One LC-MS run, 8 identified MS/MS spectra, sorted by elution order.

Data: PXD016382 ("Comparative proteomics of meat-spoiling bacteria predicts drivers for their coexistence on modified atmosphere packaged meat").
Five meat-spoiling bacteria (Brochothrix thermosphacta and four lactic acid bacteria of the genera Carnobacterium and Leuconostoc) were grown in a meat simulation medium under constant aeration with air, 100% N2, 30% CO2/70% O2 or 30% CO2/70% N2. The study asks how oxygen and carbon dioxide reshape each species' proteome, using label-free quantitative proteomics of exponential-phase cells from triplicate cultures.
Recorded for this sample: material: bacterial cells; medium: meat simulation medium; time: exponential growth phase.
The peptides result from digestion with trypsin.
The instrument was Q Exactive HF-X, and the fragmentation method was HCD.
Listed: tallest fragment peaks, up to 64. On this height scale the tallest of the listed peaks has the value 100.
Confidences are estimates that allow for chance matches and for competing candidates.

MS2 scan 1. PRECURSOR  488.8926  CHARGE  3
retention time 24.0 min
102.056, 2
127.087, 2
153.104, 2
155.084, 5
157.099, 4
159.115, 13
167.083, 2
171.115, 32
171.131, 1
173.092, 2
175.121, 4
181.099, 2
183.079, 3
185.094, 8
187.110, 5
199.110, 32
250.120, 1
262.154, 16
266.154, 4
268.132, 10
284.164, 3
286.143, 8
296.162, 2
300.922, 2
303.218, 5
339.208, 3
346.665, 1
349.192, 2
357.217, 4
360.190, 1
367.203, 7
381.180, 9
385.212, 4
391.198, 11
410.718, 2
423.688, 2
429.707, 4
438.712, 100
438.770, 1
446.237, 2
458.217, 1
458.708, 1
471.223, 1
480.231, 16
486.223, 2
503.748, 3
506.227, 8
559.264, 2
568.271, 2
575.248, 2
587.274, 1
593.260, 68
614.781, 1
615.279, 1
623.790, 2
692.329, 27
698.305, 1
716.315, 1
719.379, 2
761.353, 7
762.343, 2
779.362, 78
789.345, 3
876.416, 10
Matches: {"EAEEDATSEAEKR": 0.90}
PTMs: none
Monoisotopic mass: 1463.6376 Da
Precursor mass error: +12.5 ppm
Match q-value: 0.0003
Explained peaks: 303.218 = y2, 175.121 = y1, 503.748 = y9(2+), 183.079 = b2-H2O, 102.056 = a1, 410.718 = y7(2+), 719.379 = y6, 446.237 = y8(2+), 623.790 = y11-H2O(2+), 568.271 = y10(2+), 559.264 = y10-H2O(2+), 173.092 = a2, 360.190 = y6(2+)
Likely also present: TPSVSDESR [z=2] - 199.110 = b2, 262.154 = y2, 286.143 = b3, 385.212 = b4, 391.198 = y3, 506.227 = y4, 587.274 = b6, 593.260 = y5, 692.329 = y6, 716.315 = b7, 779.362 = y7, 876.416 = y8

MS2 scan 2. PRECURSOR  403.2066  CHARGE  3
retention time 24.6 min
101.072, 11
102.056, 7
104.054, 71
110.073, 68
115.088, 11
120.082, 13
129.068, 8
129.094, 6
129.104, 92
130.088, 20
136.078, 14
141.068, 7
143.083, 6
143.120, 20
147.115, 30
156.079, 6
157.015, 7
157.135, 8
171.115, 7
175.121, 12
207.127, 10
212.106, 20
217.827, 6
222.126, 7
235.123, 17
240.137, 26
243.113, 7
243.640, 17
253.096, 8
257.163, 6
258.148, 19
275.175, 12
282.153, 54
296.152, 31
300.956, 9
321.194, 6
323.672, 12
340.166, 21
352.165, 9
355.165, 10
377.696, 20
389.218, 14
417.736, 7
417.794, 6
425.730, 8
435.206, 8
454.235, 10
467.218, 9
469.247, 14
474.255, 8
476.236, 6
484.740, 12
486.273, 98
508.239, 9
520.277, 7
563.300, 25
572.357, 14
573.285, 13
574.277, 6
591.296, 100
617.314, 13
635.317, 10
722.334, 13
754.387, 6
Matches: {"(pyro)-QKVDHMPNQK": 0.99}
PTMs: cyclisation to pyroglutamate on the N-terminus
Monoisotopic mass: 1206.5815 Da
Precursor mass error: +13.6 ppm
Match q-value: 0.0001
Explained peaks: 591.296 = b5, 486.273 = y4, 129.104 = y1-H2O, 104.054 = immonium M, 110.073 = immonium H, 296.152 = b5(2+), 147.115 = y1, 240.137 = b2, 563.300 = a5, 340.166 = int PNQ, 130.088 = y1-NH3, 212.106 = int PN, 377.696 = y6(2+), 258.148 = y2-NH3, 243.640 = y4(2+), 389.218 = y3, 469.247 = y4-NH3, 573.285 = b5-H2O, 617.314 = y5, 722.334 = b6, 275.175 = y2, 484.740 = y8(2+), 101.072 = immonium Q, 454.235 = b4, 467.218 = b8(2+), 352.165 = int VDH, 253.096 = int DH, 435.206 = y7(2+), 243.113 = int NQ, 222.126 = b2-H2O, 257.163 = y2-H2O, 321.194 = b3-H2O

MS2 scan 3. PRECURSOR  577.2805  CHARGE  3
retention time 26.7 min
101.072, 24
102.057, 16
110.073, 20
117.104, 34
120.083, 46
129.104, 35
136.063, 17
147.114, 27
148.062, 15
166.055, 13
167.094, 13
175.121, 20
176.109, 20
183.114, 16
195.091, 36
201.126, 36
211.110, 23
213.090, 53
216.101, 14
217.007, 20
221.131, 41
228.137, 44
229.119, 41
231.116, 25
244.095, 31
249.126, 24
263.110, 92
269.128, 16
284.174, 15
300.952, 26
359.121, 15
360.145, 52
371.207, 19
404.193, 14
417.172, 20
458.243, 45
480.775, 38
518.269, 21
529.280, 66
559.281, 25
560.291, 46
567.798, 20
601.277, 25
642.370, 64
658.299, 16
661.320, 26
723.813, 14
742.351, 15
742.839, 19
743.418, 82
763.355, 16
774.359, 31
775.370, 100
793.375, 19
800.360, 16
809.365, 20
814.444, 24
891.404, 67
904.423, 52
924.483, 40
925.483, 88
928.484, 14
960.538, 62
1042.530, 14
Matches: {"IDQDDTNNATLASSHK": 0.99}
PTMs: none
Monoisotopic mass: 1728.7915 Da
Precursor mass error: +16.3 ppm
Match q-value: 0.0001
Explained peaks: 743.418 = y7, 529.280 = y5, 642.370 = y6, 458.243 = y4, 229.119 = b2, 201.126 = a2, 129.104 = y1-H2O, 147.114 = y1, 101.072 = immonium Q, 814.444 = y8, 211.110 = b2-H2O, 110.073 = immonium H, 742.839 = y14-NH3(2+), 371.207 = y3, 800.360 = y15-NH3(2+), 284.174 = y2, 359.121 = int DQD, 742.351 = y14-H2O(2+), 1042.530 = y10, 928.484 = y9

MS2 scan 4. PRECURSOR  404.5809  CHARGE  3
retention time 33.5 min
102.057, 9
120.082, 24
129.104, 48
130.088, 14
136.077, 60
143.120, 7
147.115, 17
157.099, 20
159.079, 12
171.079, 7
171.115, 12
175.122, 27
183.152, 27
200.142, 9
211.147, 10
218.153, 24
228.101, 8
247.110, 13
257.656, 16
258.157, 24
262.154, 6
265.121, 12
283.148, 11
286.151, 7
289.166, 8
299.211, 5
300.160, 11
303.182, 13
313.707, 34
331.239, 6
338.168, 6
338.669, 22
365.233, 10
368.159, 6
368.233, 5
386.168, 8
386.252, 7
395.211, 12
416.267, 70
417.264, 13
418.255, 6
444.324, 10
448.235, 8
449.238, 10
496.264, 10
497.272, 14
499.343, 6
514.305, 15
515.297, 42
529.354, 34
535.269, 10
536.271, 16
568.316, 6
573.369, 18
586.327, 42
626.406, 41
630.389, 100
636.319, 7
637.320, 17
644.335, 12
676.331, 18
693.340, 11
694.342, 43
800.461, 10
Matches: {"KAVSEAPILQR": 0.99}
PTMs: none
Monoisotopic mass: 1210.7034 Da
Precursor mass error: +14.4 ppm
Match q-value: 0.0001
Explained peaks: 416.267 = y3, 586.327 = b6, 626.406 = y5, 313.707 = y5(2+), 529.354 = y4, 175.122 = y1, 303.182 = y2, 200.142 = b2, 102.057 = immonium E, 286.151 = y2-NH3, 568.316 = b6-H2O, 299.211 = b3, 368.233 = b4-H2O
Likely also present: LGTSWSR [z=2] - 171.115 = b2, 262.154 = y2, 448.235 = y3, 535.269 = y4, 636.319 = y5, 693.340 = y6

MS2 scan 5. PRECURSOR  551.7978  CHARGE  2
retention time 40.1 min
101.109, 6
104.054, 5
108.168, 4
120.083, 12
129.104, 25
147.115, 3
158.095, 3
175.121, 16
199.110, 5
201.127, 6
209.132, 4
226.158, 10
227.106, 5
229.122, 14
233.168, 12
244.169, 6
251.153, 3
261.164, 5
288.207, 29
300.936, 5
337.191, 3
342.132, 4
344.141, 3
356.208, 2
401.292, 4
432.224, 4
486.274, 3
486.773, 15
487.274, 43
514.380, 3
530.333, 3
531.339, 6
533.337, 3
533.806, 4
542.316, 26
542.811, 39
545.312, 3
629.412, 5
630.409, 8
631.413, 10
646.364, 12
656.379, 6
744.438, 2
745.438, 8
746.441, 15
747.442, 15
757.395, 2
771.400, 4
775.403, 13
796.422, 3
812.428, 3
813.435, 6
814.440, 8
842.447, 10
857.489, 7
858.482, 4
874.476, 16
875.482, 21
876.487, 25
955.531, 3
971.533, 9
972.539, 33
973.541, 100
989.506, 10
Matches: {"IDVETLQER": 0.90}
PTMs: none
Monoisotopic mass: 1101.5666 Da
Precursor mass error: +13.1 ppm
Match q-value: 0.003
Explained peaks: 874.476 = y7, 175.121 = y1, 229.122 = b2, 775.403 = y6, 646.364 = y5, 989.506 = y8, 201.127 = a2, 432.224 = y3, 545.312 = y4, 158.095 = y1-NH3, 757.395 = y6-H2O

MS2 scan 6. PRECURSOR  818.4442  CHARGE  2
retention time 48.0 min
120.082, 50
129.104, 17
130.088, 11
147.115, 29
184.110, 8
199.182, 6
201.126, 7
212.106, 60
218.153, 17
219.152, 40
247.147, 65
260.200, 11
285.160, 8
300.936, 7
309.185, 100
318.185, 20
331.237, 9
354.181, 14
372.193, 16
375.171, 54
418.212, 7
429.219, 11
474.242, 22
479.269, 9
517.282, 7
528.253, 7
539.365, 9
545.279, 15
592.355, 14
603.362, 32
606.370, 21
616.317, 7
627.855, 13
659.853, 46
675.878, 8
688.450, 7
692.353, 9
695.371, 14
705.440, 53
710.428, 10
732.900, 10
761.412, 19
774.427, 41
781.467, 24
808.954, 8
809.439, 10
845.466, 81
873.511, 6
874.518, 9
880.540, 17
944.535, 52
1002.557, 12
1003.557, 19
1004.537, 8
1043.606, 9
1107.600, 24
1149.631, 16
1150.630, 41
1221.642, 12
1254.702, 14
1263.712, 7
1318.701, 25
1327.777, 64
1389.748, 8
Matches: {"VFAPNYVAGNPM(ox)VLK": 0.99}
PTMs: oxidation on M12
Monoisotopic mass: 1634.8490 Da
Precursor mass error: +15.1 ppm
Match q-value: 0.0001
Explained peaks: 845.466 = y8, 247.147 = b2, 212.106 = int PN, 375.171 = int PNY, 944.535 = y9, 120.082 = immonium F, 659.853 = y12(2+), 774.427 = y7, 219.152 = a2, 603.362 = y5, 147.115 = y1, 1318.701 = y12, 781.467 = y8-CH4SO, 1107.600 = y10, 474.242 = int PNYV, 318.185 = b3, 880.540 = y9-CH4SO, 129.104 = y1-H2O, 545.279 = int PNYVA, 1254.702 = y12-CH4SO, 695.371 = y13(2+), 627.855 = y12-CH4SO(2+), 1221.642 = y11, 130.088 = y1-NH3, 260.200 = y2, 809.439 = p-H2O(2+), 710.428 = y7-CH4SO, 539.365 = y5-CH4SO, 692.353 = b6, 1043.606 = y10-CH4SO, 1389.748 = y13, 184.110 = int PN-CO
Likely also present: IGNSLFEADKVELAK [z=2] - 218.153 = y2, 285.160 = b3, 331.237 = y3, 372.193 = b4, 873.511 = y8, 1002.557 = y9, 1149.631 = y10

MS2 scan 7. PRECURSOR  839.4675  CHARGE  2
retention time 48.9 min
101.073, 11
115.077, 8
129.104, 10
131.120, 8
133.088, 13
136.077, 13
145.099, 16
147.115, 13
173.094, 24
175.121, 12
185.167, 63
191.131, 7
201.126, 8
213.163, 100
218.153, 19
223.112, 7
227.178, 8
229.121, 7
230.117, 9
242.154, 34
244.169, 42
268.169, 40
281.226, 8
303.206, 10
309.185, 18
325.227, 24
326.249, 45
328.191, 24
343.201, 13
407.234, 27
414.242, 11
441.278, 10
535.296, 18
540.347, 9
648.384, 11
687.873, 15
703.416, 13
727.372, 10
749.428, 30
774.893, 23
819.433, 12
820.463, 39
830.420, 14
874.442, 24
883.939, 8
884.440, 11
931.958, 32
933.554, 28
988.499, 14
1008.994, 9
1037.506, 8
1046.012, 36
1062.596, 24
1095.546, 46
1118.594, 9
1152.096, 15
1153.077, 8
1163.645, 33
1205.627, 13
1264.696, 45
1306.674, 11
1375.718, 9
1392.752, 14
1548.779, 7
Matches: {"ATIQTTELATIQYPK": 0.99}
PTMs: none
Monoisotopic mass: 1676.8985 Da
Precursor mass error: +13.1 ppm
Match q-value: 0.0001
Explained peaks: 1264.696 = y11, 244.169 = y2, 268.169 = b3-H2O, 820.463 = y7, 1163.645 = y10, 749.428 = y6, 933.554 = y8, 407.234 = y3, 1062.596 = y9, 173.094 = b2, 535.296 = y4, 145.099 = a2, 687.873 = y12-H2O(2+), 1392.752 = y12, 343.201 = int TIQ, 147.115 = y1, 136.077 = immonium Y, 648.384 = y5, 101.073 = immonium Q, 414.242 = b4, 129.104 = y1-H2O, 727.372 = b7-H2O, 1375.718 = y12-NH3
Likely also present: VLLVDIDAQGNATSGSGVDKSELAR [z=3] - 175.121 = y1, 213.163 = b2, 326.249 = b3, 540.347 = b5, 703.416 = y6, 1118.594 = y11, 1205.627 = y12, 1306.674 = y13, 1548.779 = y16

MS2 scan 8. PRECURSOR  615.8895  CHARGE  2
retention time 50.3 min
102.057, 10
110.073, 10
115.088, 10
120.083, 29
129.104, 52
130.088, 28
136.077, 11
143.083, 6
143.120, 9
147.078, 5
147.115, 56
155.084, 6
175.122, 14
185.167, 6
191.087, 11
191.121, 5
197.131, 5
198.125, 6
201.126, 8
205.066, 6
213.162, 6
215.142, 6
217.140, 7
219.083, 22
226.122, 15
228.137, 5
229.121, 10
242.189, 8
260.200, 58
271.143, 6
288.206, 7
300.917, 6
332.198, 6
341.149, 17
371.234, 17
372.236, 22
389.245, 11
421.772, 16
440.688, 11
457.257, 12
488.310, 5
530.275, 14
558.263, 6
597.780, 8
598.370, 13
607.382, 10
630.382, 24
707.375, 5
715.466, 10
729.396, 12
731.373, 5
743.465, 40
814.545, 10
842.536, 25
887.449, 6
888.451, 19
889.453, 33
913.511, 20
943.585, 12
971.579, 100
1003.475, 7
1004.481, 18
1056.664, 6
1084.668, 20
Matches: {"RVFINIVEIK": 0.99}
PTMs: none
Monoisotopic mass: 1229.7496 Da
Precursor mass error: +12.1 ppm
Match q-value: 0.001
Explained peaks: 971.579 = b8, 260.200 = y2, 147.115 = y1, 129.104 = y1-H2O, 743.465 = b6, 120.083 = immonium F, 130.088 = y1-NH3, 842.536 = b7, 630.382 = b5, 372.236 = b6(2+), 1084.668 = b9, 371.234 = y3-H2O, 421.772 = b7(2+), 943.585 = a8, 389.245 = y3, 715.466 = a6, 814.545 = a7, 607.382 = p-NH3(2+), 102.057 = immonium E, 229.121 = int VE, 242.189 = y2-H2O, 201.126 = int VE-CO, 1056.664 = y9-H2O, 185.167 = int IV-CO, 213.162 = int IV, 228.137 = int IN, 488.310 = y4